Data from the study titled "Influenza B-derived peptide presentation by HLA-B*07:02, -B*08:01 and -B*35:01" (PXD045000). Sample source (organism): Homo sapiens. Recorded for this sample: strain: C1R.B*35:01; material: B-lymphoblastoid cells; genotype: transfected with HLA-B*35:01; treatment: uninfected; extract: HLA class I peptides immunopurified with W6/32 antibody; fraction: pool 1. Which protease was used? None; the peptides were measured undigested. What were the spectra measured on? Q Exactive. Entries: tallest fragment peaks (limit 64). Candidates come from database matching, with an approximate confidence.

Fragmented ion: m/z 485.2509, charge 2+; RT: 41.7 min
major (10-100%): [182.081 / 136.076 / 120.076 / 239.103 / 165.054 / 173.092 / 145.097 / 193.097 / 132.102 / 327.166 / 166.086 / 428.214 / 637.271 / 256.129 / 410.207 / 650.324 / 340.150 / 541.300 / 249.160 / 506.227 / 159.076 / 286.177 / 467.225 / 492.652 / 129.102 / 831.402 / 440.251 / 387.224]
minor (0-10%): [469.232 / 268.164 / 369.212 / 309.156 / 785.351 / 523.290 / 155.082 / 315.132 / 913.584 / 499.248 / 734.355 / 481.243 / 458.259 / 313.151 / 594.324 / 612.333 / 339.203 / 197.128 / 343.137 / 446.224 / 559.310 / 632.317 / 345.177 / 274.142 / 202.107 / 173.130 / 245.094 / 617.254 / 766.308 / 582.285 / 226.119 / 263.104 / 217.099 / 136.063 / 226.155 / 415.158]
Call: TAITATATGY
Posterior probability: 99%
Modified residues: none | Matched intensity: 47% | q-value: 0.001 | Taxon: Homo sapiens | Precursor neutral mass: 968.487 Da | Residues whose order the peaks leave open: T1-A2
Annotated peaks:
| m/z | ion |
|---|---|
| 136.076 | imm Y |
| 145.097 | a2 |
| 155.082 | b2-H2O |
| 159.076 | internal-TG |
| 173.092 | b2 |
| 182.081 | y1 |
| 239.103 | y2 |
| 256.129 | internal-TAT-H2O |
| 268.164 | b3-H2O |
| 274.142 | internal-TAT |
| 286.177 | b3 |
| 340.150 | y3 |
| 345.177 | internal-TATA |
| 369.212 | b4-H2O |
| 387.224 | b4 |
| 440.251 | b5-H2O |
| 458.259 | b5 |
| 541.300 | b6-H2O |
| 559.310 | b6 |
| 612.333 | b7-H2O |